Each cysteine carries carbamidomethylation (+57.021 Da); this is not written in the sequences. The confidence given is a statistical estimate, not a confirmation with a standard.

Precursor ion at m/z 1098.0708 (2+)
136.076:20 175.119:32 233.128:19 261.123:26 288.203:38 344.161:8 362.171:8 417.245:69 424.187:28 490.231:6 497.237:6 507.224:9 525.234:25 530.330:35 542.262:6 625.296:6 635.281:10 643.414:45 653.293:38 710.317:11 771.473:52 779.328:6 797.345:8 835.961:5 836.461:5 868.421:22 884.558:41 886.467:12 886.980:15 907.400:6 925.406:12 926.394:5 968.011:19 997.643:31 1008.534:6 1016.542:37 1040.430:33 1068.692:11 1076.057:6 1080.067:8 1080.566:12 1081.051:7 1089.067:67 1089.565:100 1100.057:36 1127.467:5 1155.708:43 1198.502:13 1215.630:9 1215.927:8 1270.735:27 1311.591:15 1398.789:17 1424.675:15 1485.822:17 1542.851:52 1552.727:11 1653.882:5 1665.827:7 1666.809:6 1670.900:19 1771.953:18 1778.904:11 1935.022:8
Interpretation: YPYTQGSQDSALLQLLEIR
Posterior probability: 50%
Alternatives: YPYTQGSQDSALLQLIELR 50%
Neutral mass: 2194.127 Da
Peak identities (top candidate):
- imm Y, 136.08
- y(1), 175.12
- a(2), 233.13
- b(2), 261.12
- y(2), 288.20
- internal PYT-H2O, 344.16
- internal PYT, 362.17
- y(3), 417.25
- b(3), 424.19
- internal PYTQ, 490.23
- a(4), 497.24
- b(4)-H2O, 507.22
- b(4), 525.23
- y(4), 530.33
- a(5), 625.30
- b(5)-H2O, 635.28
- y(5), 643.41
- b(5), 653.29
- b(6), 710.32
- y(6), 771.47
- b(7)-H2O, 779.33
- b(7), 797.35
- y(15) 2+, 835.96
- y(15) 2+ 13C, 836.46
- y(7), 884.56
- b(8)-H2O, 907.40
- b(8), 925.41
- y(17) 2+, 968.01
- y(8), 997.64
- y(18) 2+, 1016.54
- b(9), 1040.43
- p-H2O 2+, 1089.07
- p-NH3 2+, 1089.57
- b(10), 1127.47
- y(10), 1155.71
- b(11), 1198.50
- y(11), 1270.74
- b(12), 1311.59
- y(12), 1398.79
- b(13), 1424.68
- y(13), 1485.82
- y(14), 1542.85
- b(14), 1552.73
- y(15)-NH3, 1653.88
- b(15), 1665.83
- y(15), 1670.90
- y(16), 1771.95
- b(16), 1778.90
- y(17), 1935.02

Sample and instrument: Sample organism: Homo sapiens. Fragmentation technique: HCD.